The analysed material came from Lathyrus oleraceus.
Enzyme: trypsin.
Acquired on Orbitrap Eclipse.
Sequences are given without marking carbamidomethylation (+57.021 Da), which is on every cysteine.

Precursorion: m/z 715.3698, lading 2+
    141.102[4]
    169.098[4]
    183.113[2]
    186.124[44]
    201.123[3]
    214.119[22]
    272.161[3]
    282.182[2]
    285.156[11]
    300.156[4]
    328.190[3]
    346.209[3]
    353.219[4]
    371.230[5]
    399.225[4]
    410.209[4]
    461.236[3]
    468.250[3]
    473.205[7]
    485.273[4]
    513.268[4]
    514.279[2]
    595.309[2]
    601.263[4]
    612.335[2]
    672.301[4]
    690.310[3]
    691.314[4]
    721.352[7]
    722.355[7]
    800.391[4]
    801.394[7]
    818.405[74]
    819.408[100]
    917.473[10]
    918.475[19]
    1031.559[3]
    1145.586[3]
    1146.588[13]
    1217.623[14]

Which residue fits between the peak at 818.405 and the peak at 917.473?
Subtraction gives 99.068, which matches the residue mass of valine (V) (99.068).

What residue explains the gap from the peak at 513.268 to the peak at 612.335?
The spacing of 99.067 matches valine (V), whose residue mass is 99.068.

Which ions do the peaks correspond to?
y3 +QAK at 346.21, y4 +D at 461.24, y6 +PY at 721.35, y7 +P at 818.41, y8 +V at 917.47, y10 +N[+0.9840]L at 1145.59, b2 +NV at 214.12, b3 +A at 285.16, b5 +N[+0.9840]L at 513.27, b6 +V at 612.34, y2-NH3 at 201.12, y7-H2O at 800.39, b6-NH3 at 595.31, a2 at 186.12, a5 at 485.27, int(AN[+0.9840]L) at 300.16, int(VAN[+0.9840]L) at 399.23, int(PPYD) at 473.21, int(PPYDQ) at 601.26, int(PPYDQA) at 672.30

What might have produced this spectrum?
  NVAN[+0.9840]LVPPYDQAK - good

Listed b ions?
b2, b3, b5 and b6.

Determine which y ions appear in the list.
y3, y4, y6, y7, y8 and y10.